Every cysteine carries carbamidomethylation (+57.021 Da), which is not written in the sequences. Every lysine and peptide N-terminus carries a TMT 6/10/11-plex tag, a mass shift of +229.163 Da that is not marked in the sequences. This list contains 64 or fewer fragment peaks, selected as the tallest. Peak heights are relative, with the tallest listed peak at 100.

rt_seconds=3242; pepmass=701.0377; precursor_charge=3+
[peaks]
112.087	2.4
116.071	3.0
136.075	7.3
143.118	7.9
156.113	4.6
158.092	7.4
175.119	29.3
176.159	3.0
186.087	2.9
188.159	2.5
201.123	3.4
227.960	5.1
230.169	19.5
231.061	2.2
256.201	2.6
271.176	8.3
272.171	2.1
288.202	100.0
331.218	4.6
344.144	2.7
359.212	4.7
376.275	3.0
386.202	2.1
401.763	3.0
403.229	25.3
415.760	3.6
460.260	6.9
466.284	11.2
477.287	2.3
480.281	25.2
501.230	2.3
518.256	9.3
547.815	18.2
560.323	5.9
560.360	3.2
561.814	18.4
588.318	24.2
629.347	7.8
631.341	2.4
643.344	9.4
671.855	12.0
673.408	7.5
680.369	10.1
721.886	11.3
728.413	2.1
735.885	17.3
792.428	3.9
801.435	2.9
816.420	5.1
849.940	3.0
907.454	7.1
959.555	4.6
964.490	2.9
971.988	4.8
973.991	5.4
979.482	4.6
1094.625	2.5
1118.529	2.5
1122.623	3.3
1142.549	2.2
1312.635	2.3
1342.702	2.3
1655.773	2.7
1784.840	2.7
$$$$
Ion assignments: y1 at 175.119, y2 at 288.202, y3 at 403.229, y4 at 518.256, y5 at 631.341, y7 at 816.420, y8 at 979.482, y9 at 1142.549, b1 at 359.212, b3 2+ at 415.760, b4 at 959.555, b4 2+ at 480.281, b5 at 1122.623, b5 2+ at 561.814, b6 2+ at 643.344, b7 at 1342.702, b7 2+ at 671.855, b8 2+ at 735.885, b9 2+ at 792.428, b10 2+ at 849.940, b11 2+ at 907.454, y1-NH3 at 158.092, y2-NH3 at 271.176, y3-NH3 at 386.202, y4-NH3 at 501.230, a1 at 331.218, a5 at 1094.625, int. GQ at 186.087, int. N[Deamidated]D at 231.061, int. LN[Deamidated]D at 344.144, R-NH3 immonium at 112.087, Y immonium at 136.075, intact tag at 230.169
Suggested sequence: EKNEYYGQLN[Deamidated]DLR [confident, 99%]
Error: +0.9 ppm; Explained intensity: 67%; Cleavages seen: 11 of 12; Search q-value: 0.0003; Measured neutral mass: 2100.091 Da; Order taken from the database: K2-N3

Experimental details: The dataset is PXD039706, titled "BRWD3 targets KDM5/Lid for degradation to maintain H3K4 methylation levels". The origin of the sample is Drosophila melanogaster. Sample conditions: material: embryos; time: 18-24 h after egg laying; extract: anti-HA immunoprecipitation; mixed conditions: BRWD3-HA IP and Oregon-R control IP, 3 replicates each. Digestion protease: trypsin. The mass spectrometer used was Orbitrap Fusion, with HCD as the fragmentation method.